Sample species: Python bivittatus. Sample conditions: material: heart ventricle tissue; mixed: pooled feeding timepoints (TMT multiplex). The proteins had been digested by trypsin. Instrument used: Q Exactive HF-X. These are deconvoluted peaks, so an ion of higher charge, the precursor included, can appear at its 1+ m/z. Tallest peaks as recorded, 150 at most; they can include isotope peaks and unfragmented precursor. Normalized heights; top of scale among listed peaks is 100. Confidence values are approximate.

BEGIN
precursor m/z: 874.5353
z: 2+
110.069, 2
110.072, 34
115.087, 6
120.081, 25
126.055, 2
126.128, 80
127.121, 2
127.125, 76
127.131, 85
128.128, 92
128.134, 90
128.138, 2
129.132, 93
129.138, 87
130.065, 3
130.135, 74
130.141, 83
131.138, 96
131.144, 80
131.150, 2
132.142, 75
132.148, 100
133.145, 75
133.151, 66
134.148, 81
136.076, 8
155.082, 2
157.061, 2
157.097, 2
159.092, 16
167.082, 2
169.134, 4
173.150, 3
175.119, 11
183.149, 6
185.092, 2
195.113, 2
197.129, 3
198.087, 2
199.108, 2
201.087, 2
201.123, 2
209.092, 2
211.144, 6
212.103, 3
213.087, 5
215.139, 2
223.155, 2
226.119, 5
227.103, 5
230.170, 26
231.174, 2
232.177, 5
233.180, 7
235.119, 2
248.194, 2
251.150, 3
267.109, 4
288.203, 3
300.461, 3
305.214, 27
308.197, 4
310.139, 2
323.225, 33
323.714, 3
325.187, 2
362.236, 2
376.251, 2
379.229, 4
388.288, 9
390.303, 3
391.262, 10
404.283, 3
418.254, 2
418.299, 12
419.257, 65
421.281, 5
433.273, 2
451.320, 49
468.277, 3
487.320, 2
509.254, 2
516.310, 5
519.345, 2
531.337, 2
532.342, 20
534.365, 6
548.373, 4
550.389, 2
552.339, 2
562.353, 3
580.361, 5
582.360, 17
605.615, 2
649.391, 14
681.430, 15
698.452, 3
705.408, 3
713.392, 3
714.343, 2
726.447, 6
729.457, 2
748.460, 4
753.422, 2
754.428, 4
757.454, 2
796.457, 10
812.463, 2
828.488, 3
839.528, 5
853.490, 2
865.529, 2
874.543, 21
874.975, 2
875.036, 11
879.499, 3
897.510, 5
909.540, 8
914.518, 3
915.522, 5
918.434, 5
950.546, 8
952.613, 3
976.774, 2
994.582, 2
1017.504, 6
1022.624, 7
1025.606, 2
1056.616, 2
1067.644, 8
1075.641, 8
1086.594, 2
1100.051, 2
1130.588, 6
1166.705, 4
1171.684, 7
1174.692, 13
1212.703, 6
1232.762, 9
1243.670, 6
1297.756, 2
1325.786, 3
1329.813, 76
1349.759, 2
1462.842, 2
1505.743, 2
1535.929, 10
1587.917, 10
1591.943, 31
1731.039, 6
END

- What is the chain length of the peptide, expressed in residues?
  Peptide length = 10 residues.

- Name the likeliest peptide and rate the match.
  [+304.2071]-NPPLLLDVMK[+304.2071], probability 0.99

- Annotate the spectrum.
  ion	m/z
y(1)	451.320
y(2)	582.360
y(3)	681.430
y(4)	796.457
y(5)	909.540
y(6)	1022.624
y(8)	1232.762
y(9)	1329.813
b(1)	419.257
b(2)	516.310
b(4)	726.447
b(5)	839.528
b(6)	952.613
b(7)	1067.644
b(8)	1166.705
b(9)	1297.756
a(1)	391.262
a(4)	698.452
p-18(2+)	865.529
int. PPL	308.197
int. PPLL	421.281
int. PPLLL	534.365
int. PLLLD	552.339
int. PPLLLD	649.391
cleaved tag	305.214
reporter	126.128
reporter	127.121
reporter	127.125
reporter	127.131
reporter	128.128
reporter	128.134
reporter	128.138
reporter	129.132
reporter	129.138
reporter	130.135
reporter	130.141
reporter	131.138
reporter	131.144
reporter	131.150
reporter	132.142
reporter	132.148
reporter	133.145
reporter	133.151
reporter	134.148

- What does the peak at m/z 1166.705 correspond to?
  It is b(8) at m/z 1166.705: the first 8 residues (NPPLLLDV), charge 1+.